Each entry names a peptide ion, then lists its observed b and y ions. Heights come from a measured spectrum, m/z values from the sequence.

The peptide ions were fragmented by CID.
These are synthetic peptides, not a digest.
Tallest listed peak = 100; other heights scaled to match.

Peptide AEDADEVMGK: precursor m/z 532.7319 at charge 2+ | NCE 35
> 864.3768 100 [y8]
> 678.3127 25 [y6]
> 201.0870 24 [b2]
> 749.3498 17 [y7]
> 335.1747 15 [y3]
> 861.3295 15 [b8]
> 316.1139 12 [b3]
> 502.1780 12 [b5]
> 434.2432 10 [y4]
> 730.2890 9 [b7]
> 204.1343 8 [y2]
> 563.2858 8 [y5]
> 631.2206 8 [b6]
> 387.1510 7 [b4]
> 497.2133 6 [y9(2+)]
> 918.3510 5 [b9]
> 432.6920 4 [y8(2+)]

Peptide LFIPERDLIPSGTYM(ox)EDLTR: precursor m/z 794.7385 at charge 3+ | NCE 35
> 643.2901 100 [y11(2+)]
> 1097.6354 52 [b9]
> 1004.9858 36 [y17(2+)]
> 549.3213 14 [b9(2+)]
> 1285.5729 13 [y11]
> 984.5513 9 [b8]
> 1061.5278 8 [y18(2+)]
> 492.7793 6 [b8(2+)]
> 699.8321 4 [y12(2+)]
> 720.3983 4 [b13(2+)]
> 780.3557 4 [y6]
> 261.1598 3 [b2]
> 374.2438 3 [b3]
> 943.4189 3 [y7]
> 997.4824 3 [b17(2+)]
> 597.8477 2 [b10(2+)]
> 641.3637 2 [b11(2+)]
> 871.4672 2 [b7]
> 939.9689 2 [b16(2+)]
> 1044.4667 2 [y8]
> 1054.0244 2 [b18(2+)]
> 1101.4882 2 [y9]
> 1104.5483 2 [b19(2+)]
> 1188.5201 2 [y10]
> 472.2131 1 [y7(2+)]
> 504.2776 1 [y4]
> 633.3203 1 [y5]
> 756.4403 1 [b6]
> 875.4476 1 [b15(2+)]

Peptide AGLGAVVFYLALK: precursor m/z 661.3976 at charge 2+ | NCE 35
> 853.5182 100 [y7]
> 754.4498 52 [y6]
> 952.5866 52 [y8]
> 469.2769 29 [b6]
> 1080.6451 25 [y10]
> 607.3813 22 [y5]
> 568.3453 21 [b7]
> 370.2085 16 [b5]
> 331.2340 14 [y3]
> 991.5612 14 [b10]
> 444.3181 11 [y4]
> 1023.6237 11 [y9]
> 540.8262 9 [y10(2+)]
> 715.4138 9 [b8]
> 1062.5983 9 [b11]
> 597.3683 8 [y11(2+)]
> 878.4771 8 [b9]
> 1175.6823 8 [b12]
> 260.1969 4 [y2]
> 299.1714 4 [b4]
> 625.8790 4 [y12(2+)]
> 242.1499 3 [b3]
> 1193.7292 2 [y11]
> 512.3155 1 [y9(2+)]

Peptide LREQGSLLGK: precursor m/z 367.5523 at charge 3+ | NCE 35
> 317.2183 100 [y3]
> 430.3024 90 [y4]
> 204.1343 41 [y2]
> 574.3559 34 [y6]
> 264.1505 28 [b4(2+)]
> 336.1772 24 [b6(2+)]
> 517.3344 24 [y5]
> 270.1924 21 [b2]
> 392.7192 20 [b7(2+)]
> 494.2827 19 [y9(2+)]
> 416.2322 17 [y8(2+)]
> 215.6548 14 [y4(2+)]
> 399.2350 13 [b3]
> 259.1708 12 [y5(2+)]
> 292.6612 11 [b5(2+)]
> 449.2613 11 [b8(2+)]
> 527.2936 11 [b4]
> 671.3471 10 [b6]
> 287.6816 9 [y6(2+)]
> 584.3151 8 [b5]
> 147.1128 5 [y1]
> 159.1128 5 [y3(2+)]
> 784.4312 5 [b7]
> 351.7109 4 [y7(2+)]
> 477.7720 3 [b9(2+)]
> 200.1212 2 [b3(2+)]

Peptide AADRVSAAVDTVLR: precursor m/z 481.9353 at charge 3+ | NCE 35
> 603.3461 100 [y5]
> 421.2299 93 [b9(2+)]
> 387.2714 74 [y3]
> 742.3842 74 [b8]
> 371.6957 57 [b8(2+)]
> 529.2673 33 [b11(2+)]
> 702.4145 29 [y6]
> 488.3191 26 [y4]
> 288.2030 25 [y2]
> 422.7480 24 [y8(2+)]
> 671.3471 23 [b7]
> 578.8015 21 [b12(2+)]
> 351.7109 17 [y6(2+)]
> 336.1772 12 [b7(2+)]
> 651.3622 12 [y12(2+)]
> 600.3100 10 [b6]
> 414.2096 9 [b4]
> 841.4526 9 [b9]
> 635.3435 8 [b13(2+)]
> 302.1767 6 [y5(2+)]
> 466.2640 6 [y9(2+)]
> 513.2780 5 [b5]
> 175.1190 4 [y1]
> 773.4516 4 [y7]
> 686.8808 3 [y13(2+)]
> 143.0815 2 [b2]
> 244.6632 2 [y4(2+)]
> 258.1085 2 [b3]
> 300.6586 2 [b6(2+)]
> 515.7982 2 [y10(2+)]
> 844.4887 2 [y8]
> 956.4796 1 [b10]

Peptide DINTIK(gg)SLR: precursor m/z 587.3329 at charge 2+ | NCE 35
> 617.3729 100 [y4]
> 473.2774 68 [y7(2+)]
> 375.2350 47 [y3]
> 730.4570 37 [y5]
> 529.8195 36 [y8(2+)]
> 831.5047 27 [y6]
> 945.5476 27 [y7]
> 444.2089 21 [b4]
> 557.2930 16 [b5]
> 229.1183 8 [b2]
> 288.2030 8 [y2]
> 799.4308 8 [b6]
> 999.5469 7 [b8]
> 343.1612 6 [b3]
> 416.2560 6 [y6(2+)]
> 175.1190 5 [y1]
> 365.7321 3 [y5(2+)]
> 443.7351 3 [b7(2+)]
> 886.4629 2 [b7]
> 400.2191 1 [b6(2+)]

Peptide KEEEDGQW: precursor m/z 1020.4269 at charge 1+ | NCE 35
> 816.3370 100 [b7]
> 631.2570 89 [b5]
> 688.2784 20 [b6]
> 763.2893 14 [y6]
> 516.2300 9 [b4]
> 634.2467 8 [y5]
> 892.3319 6 [y7]
> 387.1874 4 [b3]
> 505.2041 4 [y4]
> 333.1557 1 [y2]
> 390.1772 1 [y3]

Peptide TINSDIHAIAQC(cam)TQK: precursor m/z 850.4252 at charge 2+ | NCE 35
> 1056.5255 100 [y9]
> 735.3454 92 [y6]
> 743.3594 71 [y13(2+)]
> 919.4666 71 [y8]
> 965.5051 70 [b9]
> 1169.6095 35 [y10]
> 781.3839 30 [b7]
> 1036.5422 30 [b10]
> 1164.6007 22 [b11]
> 536.2497 21 [y4]
> 664.3083 21 [y5]
> 531.2409 13 [b5]
> 686.3379 12 [y12(2+)]
> 1284.6365 8 [y11]
> 1371.6686 8 [y12]
> 1553.7377 8 [b14]
> 585.3084 7 [y10(2+)]
> 644.3250 7 [b6]
> 852.4210 7 [b8]
> 1324.6315 7 [b12]
> 1485.7114 7 [y13]
> 376.2191 6 [y3]
> 518.7747 5 [b10(2+)]
> 1425.6791 5 [b13]
> 642.8219 4 [y11(2+)]
> 777.3725 4 [b14(2+)]
> 799.9014 4 [y14(2+)]
> 329.1819 3 [b3]
> 528.7664 3 [y9(2+)]
> 713.3432 3 [b13(2+)]
> 275.1714 2 [y2]
> 416.2140 2 [b4]
> 662.8193 2 [b12(2+)]
> 483.2562 1 [b9(2+)]
> 582.8040 1 [b11(2+)]

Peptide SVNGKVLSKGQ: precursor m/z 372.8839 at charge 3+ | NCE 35
> 465.7720 100 [y9(2+)]
> 187.1077 11 [b2]
> 485.7876 7 [b10(2+)]
> 419.2249 5 [y4]
> 457.2769 4 [b9(2+)]
> 408.7505 3 [y8(2+)]
> 266.6581 2 [y5(2+)]
> 349.7134 2 [b7(2+)]
> 486.2671 2 [b5]
> 532.3090 2 [y5]
> 358.1721 1 [b4]

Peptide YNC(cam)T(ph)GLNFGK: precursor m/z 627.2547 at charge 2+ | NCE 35
> 578.3297 100 [y5]
> 619.1582 9 [b4]
> 465.2456 6 [y4]
> 976.3958 5 [y8]
> 635.3511 4 [y6]
> 278.1135 3 [b2]
> 351.2027 3 [y3]
> 545.7230 3 [y9(2+)]
> 903.3066 2 [b7]
> 1107.3965 2 [b9]
> 204.1343 1 [y2]
> 438.1442 1 [b3]
> 488.7015 1 [y8(2+)]
> 789.2637 1 [b6]
> 816.3652 1 [y7]
> 1050.3750 1 [b8]

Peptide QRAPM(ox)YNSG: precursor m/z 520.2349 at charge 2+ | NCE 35
> 482.7189 100 [b8(2+)]
> 439.2029 58 [b7(2+)]
> 600.2922 26 [b5]
> 755.3029 22 [y7]
> 440.1776 21 [y4]
> 285.1670 20 [b2]
> 877.3985 20 [b7]
> 763.3556 18 [b6]
> 356.2041 17 [b3]
> 684.2657 17 [y6]
> 163.0713 8 [y2]
> 277.1143 7 [y3]
> 587.2130 2 [y5]
> 382.1814 1 [b6(2+)]